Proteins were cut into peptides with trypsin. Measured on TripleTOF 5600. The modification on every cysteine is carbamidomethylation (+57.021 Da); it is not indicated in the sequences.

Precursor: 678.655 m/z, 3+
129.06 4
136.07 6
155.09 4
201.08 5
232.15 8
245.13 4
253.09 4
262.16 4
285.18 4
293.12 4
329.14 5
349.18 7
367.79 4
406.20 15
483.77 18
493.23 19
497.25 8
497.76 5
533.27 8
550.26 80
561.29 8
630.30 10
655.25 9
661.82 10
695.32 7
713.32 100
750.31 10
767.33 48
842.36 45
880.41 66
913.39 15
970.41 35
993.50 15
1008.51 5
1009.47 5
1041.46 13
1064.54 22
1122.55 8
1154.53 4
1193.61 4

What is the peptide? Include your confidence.
NEGHDTIILAGAEYGSGSSR
Confidence in the match: confident

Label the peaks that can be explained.
349.18 is y(3), 406.20 is y(4), 493.23 is y(5), 550.26 is y(6), 713.32 is y(7), 842.36 is y(8), 913.39 is y(9), 970.41 is y(10), 1041.46 is y(11), 1154.53 is y(12), 767.33 is b(7), 880.41 is b(8), 993.50 is b(9), 497.25 is b(9)(2+), 1064.54 is b(10), 561.29 is b(11)(2+), 245.13 is y(2)-NH3, 695.32 is y(7)-H2O, 750.31 is b(7)-NH3, 129.06 is internal AG, 253.09 is internal HD, 329.14 is internal AGAE, 136.07 is imm. Y

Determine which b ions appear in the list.
b7, b8, b9, b10 and b11.

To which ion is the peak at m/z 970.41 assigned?
The identity of the m/z 970.41 peak is y(10): the last 10 residues (GAEYGSGSSR), charge 1+.